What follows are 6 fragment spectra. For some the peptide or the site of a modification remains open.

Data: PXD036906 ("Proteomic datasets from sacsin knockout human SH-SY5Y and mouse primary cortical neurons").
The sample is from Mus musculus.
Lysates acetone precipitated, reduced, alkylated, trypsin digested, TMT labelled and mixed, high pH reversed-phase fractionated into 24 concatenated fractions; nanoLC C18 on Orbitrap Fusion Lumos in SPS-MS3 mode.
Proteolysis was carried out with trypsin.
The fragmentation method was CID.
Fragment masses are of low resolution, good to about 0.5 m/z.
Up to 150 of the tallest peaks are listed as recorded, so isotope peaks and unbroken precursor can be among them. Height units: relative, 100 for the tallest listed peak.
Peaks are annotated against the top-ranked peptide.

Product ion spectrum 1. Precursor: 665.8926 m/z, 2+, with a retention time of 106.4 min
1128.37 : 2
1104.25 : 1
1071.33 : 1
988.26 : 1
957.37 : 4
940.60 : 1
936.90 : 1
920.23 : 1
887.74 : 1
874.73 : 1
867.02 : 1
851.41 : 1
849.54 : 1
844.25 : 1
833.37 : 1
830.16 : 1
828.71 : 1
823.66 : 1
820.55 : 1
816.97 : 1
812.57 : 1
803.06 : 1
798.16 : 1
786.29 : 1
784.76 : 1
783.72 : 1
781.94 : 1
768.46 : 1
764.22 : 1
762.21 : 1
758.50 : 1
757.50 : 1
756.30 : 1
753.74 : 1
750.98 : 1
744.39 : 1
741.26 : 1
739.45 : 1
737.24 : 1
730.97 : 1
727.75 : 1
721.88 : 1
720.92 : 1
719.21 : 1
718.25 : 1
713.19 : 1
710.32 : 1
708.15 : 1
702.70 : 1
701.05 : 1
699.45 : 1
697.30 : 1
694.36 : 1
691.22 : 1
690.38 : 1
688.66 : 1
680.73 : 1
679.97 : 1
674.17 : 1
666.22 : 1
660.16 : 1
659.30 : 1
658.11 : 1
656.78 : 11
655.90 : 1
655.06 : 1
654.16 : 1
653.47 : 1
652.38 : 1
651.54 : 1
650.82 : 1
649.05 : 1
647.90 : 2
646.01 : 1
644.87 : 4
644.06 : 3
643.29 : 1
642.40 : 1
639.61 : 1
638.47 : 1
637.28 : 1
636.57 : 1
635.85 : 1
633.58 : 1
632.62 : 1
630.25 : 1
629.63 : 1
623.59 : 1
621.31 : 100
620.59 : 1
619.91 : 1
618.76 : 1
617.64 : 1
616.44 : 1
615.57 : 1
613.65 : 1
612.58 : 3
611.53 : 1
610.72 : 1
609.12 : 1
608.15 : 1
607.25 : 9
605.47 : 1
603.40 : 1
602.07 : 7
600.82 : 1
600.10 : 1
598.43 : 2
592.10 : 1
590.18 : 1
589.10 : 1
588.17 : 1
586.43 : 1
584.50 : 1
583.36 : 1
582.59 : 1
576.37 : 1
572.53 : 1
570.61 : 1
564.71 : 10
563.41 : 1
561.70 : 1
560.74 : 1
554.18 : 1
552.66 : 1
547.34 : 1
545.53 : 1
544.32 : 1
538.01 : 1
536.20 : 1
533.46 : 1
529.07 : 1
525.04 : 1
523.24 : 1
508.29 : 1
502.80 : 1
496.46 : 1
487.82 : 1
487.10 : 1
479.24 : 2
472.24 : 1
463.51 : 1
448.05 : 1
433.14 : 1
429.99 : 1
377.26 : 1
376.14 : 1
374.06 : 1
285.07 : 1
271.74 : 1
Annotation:
957.37: b7
1128.37: b9 +NG
598.43: b4-H2O
656.78: prec-H2O++
Suggested sequence: [+229.1629]-ISVSDLINGIA
Reliability: probable, 90%
Formula: C56[13C]4H104N13[15N]O19 | Precursor mass error: -0.0 ppm | Backbone bonds with an ion: 2 of 10 | From protein: Leukocyte surface antigen CD47 (Cd47, Q61735) | Organism: Mus musculus | Termini: one end was not made by the enzyme

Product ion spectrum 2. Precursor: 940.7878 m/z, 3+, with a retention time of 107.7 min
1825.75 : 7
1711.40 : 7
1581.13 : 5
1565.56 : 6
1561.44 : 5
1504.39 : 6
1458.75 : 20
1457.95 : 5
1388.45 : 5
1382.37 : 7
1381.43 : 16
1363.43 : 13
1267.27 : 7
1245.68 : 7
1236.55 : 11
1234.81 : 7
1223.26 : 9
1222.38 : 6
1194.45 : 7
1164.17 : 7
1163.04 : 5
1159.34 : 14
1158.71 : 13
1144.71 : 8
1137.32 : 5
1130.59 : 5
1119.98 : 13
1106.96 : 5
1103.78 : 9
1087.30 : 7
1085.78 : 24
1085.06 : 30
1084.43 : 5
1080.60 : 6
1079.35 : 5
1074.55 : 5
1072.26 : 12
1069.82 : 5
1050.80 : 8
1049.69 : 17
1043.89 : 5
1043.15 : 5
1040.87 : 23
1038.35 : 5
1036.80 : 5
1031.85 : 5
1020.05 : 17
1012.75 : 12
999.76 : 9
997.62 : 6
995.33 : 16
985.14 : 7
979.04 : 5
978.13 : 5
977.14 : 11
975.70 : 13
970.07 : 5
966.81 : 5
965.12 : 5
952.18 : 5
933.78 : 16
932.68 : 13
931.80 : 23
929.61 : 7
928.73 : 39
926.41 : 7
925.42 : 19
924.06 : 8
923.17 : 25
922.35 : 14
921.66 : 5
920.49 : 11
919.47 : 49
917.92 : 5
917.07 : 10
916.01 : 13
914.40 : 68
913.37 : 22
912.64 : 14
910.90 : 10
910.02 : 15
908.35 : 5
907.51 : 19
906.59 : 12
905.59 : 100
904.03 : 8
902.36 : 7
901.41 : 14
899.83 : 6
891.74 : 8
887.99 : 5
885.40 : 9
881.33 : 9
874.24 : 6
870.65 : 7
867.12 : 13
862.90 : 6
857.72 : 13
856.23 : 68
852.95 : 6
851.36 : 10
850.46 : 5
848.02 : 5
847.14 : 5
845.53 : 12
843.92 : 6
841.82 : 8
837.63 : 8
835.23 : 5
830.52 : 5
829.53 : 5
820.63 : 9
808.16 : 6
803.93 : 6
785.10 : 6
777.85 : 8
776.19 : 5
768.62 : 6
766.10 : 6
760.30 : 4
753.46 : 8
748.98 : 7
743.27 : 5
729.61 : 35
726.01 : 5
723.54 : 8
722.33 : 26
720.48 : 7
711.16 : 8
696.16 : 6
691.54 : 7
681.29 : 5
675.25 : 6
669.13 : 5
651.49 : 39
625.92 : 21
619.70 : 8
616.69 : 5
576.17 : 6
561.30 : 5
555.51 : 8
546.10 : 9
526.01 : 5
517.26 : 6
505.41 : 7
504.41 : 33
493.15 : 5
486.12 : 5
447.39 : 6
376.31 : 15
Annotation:
376.31: y1 +K[+229.1629]
504.41: y2 +Q
651.49: y3 +F
722.33: y4 +A
851.36: y5 +E
995.33: y7 +GS
923.17: y14++
1038.35: y16++ +DD
1381.43: b10
856.23: b13++ +SNE
913.37: b14++ +I
1049.69: b17++ +GSE
1085.06: b18++ +A
1158.71: b19++ +F
914.40: y14-H2O++
1363.43: b10-H2O
505.41: y2 isotope
1382.37: b10 isotope
Suggested sequence: [+229.1629]-DGQLTDDEMFSNEIGSEAFQK[+229.1629] as its M+1 isotope
Reliability: confident, 99%
Formula: C115[13C]8H189N27[15N]2O44S | Backbone bonds with an ion: 10 of 20 | From protein: GTPase-activating Rap/Ran-GAP domain-like protein 3 (Garnl3, Q3V0G7) | Organism: Mus musculus

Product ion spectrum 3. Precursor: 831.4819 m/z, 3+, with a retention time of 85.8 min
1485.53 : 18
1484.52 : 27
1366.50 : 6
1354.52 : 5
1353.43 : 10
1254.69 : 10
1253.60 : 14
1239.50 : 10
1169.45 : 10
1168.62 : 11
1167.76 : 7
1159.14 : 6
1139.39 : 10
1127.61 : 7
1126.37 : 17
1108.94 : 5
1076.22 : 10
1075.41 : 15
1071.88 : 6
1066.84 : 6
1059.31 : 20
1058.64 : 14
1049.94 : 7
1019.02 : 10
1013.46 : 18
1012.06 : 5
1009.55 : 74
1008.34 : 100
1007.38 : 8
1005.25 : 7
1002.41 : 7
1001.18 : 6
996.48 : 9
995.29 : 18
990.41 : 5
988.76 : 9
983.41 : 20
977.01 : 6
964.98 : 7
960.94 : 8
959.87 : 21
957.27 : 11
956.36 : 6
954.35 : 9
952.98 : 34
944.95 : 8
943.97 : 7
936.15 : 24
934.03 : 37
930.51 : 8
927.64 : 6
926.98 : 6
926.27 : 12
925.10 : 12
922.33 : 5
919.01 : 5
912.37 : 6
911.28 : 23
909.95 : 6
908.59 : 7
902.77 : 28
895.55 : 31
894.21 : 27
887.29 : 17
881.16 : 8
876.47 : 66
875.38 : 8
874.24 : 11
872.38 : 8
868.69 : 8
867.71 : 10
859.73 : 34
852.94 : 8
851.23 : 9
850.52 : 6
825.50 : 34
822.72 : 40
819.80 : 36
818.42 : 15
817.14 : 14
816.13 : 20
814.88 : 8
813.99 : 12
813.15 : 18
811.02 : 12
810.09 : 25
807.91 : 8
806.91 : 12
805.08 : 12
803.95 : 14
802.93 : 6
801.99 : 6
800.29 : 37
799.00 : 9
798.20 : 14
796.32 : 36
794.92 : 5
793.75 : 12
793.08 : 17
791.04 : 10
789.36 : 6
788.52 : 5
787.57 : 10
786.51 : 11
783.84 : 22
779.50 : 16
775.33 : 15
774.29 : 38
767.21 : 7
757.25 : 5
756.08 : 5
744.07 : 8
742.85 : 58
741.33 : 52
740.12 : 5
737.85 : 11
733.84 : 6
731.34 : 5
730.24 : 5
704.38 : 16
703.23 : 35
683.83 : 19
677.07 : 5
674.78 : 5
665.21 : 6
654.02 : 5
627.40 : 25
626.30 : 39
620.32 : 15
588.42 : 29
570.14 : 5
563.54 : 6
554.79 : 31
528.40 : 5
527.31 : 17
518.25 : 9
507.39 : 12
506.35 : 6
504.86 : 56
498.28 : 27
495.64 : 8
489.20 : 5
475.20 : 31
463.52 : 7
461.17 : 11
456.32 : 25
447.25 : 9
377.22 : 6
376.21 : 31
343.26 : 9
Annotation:
376.21: y1 +K[+229.1629]
475.20: y2 +V
588.42: y3 +I
703.23: y4 +D
774.29: y5 +A
911.28: y6 +H
1008.34: y7 +P
504.86: y7++
1139.39: y8 +M
1253.60: y9 +N
1366.50: y10 +I
683.83: y10++
783.84: y12++ +SI
876.47: y14++ +GQ
934.03: y15++ +N[+0.9840]
983.41: y16++ +V
1019.02: y17++ +A
1075.41: y18++ +L
343.26: b1 +[+229.1629]-I
527.31: b3 +LA
626.30: b4 +V
741.33: b5 +N[+0.9840]
798.20: b6 +G
1013.46: b8 +QS
1126.37: b9 +I
1239.50: b10 +I
620.32: b10++
1484.52: b12 +NM
742.85: b12++
859.73: b14++ +PH
895.55: b15++ +A
952.98: b16++ +D
1059.31: b18++ +IV
554.79: b9-H2O++
825.50: prec-H2O+++
377.22: y1 isotope
528.40: b3 isotope
704.38: y4 isotope
775.33: y5 isotope
912.37: y6 isotope
1254.69: y9 isotope
1485.53: b12 isotope
Suggested sequence: [+229.1629]-ILAVN[+0.9840]GQSIINMPHADIVK[+229.1629]
Reliability: confident, 99%
Formula: C106[13C]8H192N26[15N]2O31S | Precursor mass error: +0.0 ppm | Backbone bonds with an ion: 18 of 18

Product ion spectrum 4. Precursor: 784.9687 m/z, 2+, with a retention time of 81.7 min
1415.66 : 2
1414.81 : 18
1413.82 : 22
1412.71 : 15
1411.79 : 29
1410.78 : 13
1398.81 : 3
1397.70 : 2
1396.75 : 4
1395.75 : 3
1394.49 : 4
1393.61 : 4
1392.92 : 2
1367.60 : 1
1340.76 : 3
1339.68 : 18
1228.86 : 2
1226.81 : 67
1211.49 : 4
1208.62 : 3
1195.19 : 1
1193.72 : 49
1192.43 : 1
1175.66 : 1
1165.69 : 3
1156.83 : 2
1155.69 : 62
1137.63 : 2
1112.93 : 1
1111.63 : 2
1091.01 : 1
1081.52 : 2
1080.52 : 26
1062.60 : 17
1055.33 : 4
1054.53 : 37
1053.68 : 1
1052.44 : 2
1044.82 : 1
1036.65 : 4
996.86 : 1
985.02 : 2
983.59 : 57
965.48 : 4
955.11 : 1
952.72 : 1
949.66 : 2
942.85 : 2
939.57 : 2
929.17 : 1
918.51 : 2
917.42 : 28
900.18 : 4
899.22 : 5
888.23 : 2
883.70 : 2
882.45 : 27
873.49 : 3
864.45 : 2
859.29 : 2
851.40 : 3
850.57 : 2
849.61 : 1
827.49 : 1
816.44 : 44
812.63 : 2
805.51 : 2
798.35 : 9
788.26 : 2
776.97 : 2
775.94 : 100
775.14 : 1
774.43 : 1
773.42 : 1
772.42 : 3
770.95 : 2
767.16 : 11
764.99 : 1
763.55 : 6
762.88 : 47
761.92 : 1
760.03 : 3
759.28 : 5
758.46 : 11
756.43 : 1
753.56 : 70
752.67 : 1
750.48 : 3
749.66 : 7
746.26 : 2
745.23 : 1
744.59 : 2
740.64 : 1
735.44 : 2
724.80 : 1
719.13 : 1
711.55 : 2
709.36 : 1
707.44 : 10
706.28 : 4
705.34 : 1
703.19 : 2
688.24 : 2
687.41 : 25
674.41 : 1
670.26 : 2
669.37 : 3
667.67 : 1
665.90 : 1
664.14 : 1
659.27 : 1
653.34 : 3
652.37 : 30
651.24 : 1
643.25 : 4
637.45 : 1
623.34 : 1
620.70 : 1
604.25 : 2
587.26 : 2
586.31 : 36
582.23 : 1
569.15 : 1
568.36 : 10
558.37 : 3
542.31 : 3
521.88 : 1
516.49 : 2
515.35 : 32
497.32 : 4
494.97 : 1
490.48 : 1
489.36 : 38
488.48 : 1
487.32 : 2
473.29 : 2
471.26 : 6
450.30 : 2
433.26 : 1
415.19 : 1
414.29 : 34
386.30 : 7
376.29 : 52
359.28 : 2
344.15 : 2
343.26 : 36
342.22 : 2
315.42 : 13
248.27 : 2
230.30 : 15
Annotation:
376.29: y1 +K[+229.1629]
489.36: y2 +I
652.37: y3 +Y
753.56: y4 +T
882.45: y5 +E
983.59: y6 +T
1054.53: y7 +A
1155.69: y8 +T
1226.81: y9 +A
343.26: b1 +[+229.1629]-L
414.29: b2 +A
515.35: b3 +T
586.31: b4 +A
687.41: b5 +T
816.44: b6 +E
917.42: b7 +T
1080.52: b8 +Y
1193.72: b9 +I
359.28: y1-NH3
471.26: y2-H2O
965.48: y6-H2O
1036.65: y7-H2O
1137.63: y8-H2O
1208.62: y9-H2O
497.32: b3-H2O
568.36: b4-H2O
669.37: b5-H2O
798.35: b6-H2O
1062.60: b8-H2O
315.42: a1
386.30: a2
487.32: a3
558.37: a4
1165.69: a9
775.94: prec-H2O++
415.19: b2 isotope
490.48: y2 isotope
516.49: b3 isotope
587.26: b4 isotope
653.34: y3 isotope
688.24: b5 isotope
918.51: b7 isotope
1055.33: y7 isotope
1081.52: b8 isotope
1156.83: y8 isotope
Suggested sequence: [+229.1629]-LATATETYIK[+229.1629]
Reliability: confident, 99%
Formula: C66[13C]8H123N13[15N]2O21 | Precursor mass error: +0.1 ppm | Backbone bonds with an ion: 9 of 9 | From protein: Unconventional myosin-Va (Myo5a, Q99104) | Organism: Mus musculus

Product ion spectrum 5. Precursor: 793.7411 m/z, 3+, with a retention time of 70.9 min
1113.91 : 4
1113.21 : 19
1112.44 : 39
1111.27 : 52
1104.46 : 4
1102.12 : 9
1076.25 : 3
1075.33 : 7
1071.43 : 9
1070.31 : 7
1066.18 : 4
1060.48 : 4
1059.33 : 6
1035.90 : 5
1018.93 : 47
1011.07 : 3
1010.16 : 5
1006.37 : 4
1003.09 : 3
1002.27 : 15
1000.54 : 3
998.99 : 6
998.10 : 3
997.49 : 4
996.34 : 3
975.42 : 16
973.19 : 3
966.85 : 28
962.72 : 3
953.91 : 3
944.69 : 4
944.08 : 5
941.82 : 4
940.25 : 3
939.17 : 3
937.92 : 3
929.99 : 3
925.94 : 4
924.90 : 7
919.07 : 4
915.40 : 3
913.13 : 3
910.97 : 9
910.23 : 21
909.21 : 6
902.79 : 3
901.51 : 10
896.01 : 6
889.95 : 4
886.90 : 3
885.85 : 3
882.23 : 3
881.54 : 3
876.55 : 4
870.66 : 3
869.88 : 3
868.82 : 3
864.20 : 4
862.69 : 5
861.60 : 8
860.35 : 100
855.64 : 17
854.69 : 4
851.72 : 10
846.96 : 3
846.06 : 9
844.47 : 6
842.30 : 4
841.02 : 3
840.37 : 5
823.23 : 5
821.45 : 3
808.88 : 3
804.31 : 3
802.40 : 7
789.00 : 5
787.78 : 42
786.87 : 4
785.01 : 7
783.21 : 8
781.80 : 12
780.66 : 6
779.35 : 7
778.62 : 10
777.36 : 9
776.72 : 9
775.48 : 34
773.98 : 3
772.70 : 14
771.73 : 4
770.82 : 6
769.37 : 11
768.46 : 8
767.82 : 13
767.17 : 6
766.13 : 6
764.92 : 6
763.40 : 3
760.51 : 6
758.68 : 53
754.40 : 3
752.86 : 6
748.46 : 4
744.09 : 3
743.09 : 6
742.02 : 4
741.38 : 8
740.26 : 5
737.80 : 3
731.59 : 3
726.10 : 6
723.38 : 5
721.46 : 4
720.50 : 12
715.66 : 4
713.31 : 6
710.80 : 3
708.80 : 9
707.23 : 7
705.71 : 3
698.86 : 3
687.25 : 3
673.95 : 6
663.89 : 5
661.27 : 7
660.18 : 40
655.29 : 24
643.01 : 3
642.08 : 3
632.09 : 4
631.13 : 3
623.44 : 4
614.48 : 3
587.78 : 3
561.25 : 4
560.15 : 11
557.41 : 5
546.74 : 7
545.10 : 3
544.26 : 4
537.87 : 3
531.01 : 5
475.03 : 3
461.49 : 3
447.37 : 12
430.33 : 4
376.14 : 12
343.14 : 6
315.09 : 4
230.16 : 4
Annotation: -
Suggested sequence: no reliable match

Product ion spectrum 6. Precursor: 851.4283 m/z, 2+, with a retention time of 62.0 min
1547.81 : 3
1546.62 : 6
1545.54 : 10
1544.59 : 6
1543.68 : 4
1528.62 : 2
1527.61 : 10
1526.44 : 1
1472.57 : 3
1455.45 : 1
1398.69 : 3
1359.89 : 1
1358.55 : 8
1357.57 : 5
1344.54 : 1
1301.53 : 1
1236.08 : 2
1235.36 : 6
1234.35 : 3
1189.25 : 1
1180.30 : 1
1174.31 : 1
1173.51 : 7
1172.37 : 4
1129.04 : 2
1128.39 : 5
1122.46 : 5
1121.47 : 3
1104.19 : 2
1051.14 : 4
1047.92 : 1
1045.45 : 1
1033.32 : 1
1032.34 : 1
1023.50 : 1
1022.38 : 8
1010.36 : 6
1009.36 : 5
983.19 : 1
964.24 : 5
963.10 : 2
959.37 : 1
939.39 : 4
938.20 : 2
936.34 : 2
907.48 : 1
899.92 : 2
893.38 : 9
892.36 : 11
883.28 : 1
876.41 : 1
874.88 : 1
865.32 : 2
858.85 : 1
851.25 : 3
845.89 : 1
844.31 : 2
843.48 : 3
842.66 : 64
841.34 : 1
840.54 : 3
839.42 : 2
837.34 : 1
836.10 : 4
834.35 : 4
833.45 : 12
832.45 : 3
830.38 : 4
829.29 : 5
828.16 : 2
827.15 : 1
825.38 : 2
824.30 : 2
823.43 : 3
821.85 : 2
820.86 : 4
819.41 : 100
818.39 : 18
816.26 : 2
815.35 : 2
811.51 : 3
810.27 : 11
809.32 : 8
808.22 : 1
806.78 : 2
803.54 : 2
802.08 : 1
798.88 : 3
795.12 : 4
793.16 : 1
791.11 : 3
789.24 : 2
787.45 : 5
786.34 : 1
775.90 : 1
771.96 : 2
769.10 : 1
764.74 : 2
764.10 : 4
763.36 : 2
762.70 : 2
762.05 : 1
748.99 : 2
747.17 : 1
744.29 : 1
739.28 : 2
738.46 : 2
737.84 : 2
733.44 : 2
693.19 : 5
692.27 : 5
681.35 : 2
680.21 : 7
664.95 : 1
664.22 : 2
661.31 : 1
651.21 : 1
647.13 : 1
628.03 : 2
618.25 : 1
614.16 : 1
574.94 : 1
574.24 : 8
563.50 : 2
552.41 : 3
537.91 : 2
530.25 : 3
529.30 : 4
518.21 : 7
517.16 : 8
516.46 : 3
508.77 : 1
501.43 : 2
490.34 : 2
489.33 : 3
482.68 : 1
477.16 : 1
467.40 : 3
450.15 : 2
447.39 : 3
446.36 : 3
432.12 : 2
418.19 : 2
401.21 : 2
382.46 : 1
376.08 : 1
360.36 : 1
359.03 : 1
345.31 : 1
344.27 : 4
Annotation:
809.32: y7
1009.36: y9 +AE
1172.37: y10 +Y
1357.57: y12 +GQ
344.27: b1 +[+229.1629]-N
401.21: b2 +G
529.30: b3 +Q
692.27: b4 +Y
892.36: b6 +AE
1121.47: b9 +ASA
450.15: y3-NH3
664.22: a4
842.66: prec-NH3++
Suggested sequence: [+229.1629]-NGQYAEASALYER as its M+1 isotope
Reliability: probable, 95%
Formula: C71[13C]4H114N19[15N]O25 | Backbone bonds with an ion: 6 of 12 | From protein: Isoform 2 of Mitochondrial import receptor subunit TOM34 (Tomm34, Q9CYG7-2) | Organism: Mus musculus